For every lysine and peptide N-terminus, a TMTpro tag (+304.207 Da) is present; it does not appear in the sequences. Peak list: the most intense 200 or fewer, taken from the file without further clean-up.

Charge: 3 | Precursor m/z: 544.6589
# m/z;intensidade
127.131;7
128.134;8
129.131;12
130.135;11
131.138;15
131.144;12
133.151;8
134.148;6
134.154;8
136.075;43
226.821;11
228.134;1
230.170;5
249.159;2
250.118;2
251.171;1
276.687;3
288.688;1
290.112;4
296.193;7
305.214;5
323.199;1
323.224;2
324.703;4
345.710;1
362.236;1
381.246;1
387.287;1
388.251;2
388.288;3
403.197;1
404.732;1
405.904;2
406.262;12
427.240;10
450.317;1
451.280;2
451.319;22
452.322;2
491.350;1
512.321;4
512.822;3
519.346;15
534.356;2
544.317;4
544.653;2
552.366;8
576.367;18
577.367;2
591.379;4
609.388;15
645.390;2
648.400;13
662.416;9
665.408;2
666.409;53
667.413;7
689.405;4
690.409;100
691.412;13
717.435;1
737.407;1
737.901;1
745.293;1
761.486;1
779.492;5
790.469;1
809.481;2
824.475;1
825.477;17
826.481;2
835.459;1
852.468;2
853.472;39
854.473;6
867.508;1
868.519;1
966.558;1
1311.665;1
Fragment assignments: tag reporter = 127.13 | tag reporter = 128.13 | tag reporter = 129.13 | tag reporter = 130.14 | tag reporter = 131.14 | tag reporter = 131.14 | tag reporter = 133.15 | tag reporter = 134.15 | tag reporter = 134.15 | Imm-Y = 136.08 | int LGG = 228.13 | y2(2+) = 276.69 | y3-H2O(2+) = 296.19 | whole tag = 305.21 | y4-H2O(2+) = 324.70 | y5-H2O(2+) = 381.25 | b1 = 406.26 | y1 = 451.32 | y1+i = 452.32 | a2 = 491.35 | b2 = 519.35 | y2-H2O = 534.36 | y2 = 552.37 | b3 = 576.37 | b3+i = 577.37 | y3-H2O = 591.38 | y3 = 609.39 | y4-H2O = 648.40 | a4 = 662.42 | y4 = 666.41 | y4+i = 667.41 | b4 = 690.41 | b4+i = 691.41 | y5-H2O = 761.49 | y5 = 779.49 | a5 = 825.48 | a5+i = 826.48 | b5-H2O = 835.46 | b5 = 853.47 | b5+i = 854.47 | b6 = 966.56
Top hit: TLGNYLGGTK (confidence 99%)
Chemical formula: C61[13C]14H124N14[15N]4O21
Calculated monoisotopic mass: 1630.9540 Da
Precursor error: +0.6 ppm
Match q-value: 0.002
From protein: succinate dehydrogenase (sdhA, Q6MRQ0)
Species: Bdellovibrio bacteriovorus
Neutral mass: 1630.955 Da

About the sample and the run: The protein sample was treated with trypsin for digestion. These spectra were measured on Orbitrap Fusion Lumos.